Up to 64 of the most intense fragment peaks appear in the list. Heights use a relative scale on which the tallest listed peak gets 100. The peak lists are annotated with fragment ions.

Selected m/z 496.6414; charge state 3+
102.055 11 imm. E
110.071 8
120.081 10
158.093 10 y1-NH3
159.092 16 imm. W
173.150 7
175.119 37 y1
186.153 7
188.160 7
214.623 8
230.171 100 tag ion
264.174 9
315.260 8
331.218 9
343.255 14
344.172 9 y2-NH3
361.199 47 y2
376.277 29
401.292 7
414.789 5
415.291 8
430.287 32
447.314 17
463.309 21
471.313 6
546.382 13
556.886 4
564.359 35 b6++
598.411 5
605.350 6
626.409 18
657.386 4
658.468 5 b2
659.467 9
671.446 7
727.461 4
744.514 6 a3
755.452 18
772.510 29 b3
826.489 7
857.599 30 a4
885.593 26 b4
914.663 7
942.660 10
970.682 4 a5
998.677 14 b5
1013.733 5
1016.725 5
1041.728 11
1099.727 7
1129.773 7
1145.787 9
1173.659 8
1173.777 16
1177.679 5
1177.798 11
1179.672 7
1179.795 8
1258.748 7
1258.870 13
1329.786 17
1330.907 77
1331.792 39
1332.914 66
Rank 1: (tmt)-AK(tmt)NIIEWR
Match probability: 0.99
PTMs: a TMT 6/10/11-plex tag on the N-terminus and a TMT 6/10/11-plex tag on K2
Chemical formula: C63[13C]8H116N16[15N]2O16
Cleavages seen: 6 of 7
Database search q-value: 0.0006
From protein: S1 RNA-binding domain-containing protein 1 (SRBD1, Q8N5C6)
Neutral mass: 1486.902 Da

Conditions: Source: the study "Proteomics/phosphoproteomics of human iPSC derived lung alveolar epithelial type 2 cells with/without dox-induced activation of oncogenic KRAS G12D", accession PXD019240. Organism(s): Homo sapiens. The protease here was trypsin. MS used: Q Exactive HF-X. Fragments with a clear isotope pattern were recalculated as singly charged ions.